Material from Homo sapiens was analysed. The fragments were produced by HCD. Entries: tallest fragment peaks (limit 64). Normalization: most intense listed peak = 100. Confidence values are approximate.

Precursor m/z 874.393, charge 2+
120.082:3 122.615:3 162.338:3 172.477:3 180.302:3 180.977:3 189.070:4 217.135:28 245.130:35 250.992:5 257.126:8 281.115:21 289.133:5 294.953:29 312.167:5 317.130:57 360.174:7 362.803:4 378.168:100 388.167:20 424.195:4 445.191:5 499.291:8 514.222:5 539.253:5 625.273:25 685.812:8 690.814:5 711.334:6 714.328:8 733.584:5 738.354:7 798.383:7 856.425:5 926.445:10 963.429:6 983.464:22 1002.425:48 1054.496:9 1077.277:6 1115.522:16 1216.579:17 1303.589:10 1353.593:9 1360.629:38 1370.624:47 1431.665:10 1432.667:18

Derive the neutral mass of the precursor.
Computed: 1746.771 Da. Method: (m/z − 1.00728) × 2.

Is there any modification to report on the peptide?
No reportable modification.

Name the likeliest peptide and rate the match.
MGQAGSTISNSHAQPFD (prob. 0.99)

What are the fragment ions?
* 120.08 = F immonium
* 189.07 = b2
* 217.14 = internal PF-CO
* 245.13 = internal PF
* 257.13 = internal GQA
* 281.12 = y2
* 289.13 = a3
* 317.13 = b3
* 360.17 = a4
* 378.17 = y3
* 388.17 = b4
* 424.20 = internal SHAQ
* 445.19 = b5
* 685.81 = b14++
* 714.33 = y6
* 1002.43 = y9
* 1115.52 = y10
* 1216.58 = y11
* 1303.59 = y12
* 1353.59 = b14-NH3
* 1360.63 = y13
* 1370.62 = b14
* 1431.67 = y14
* 1432.67 = y14 iso1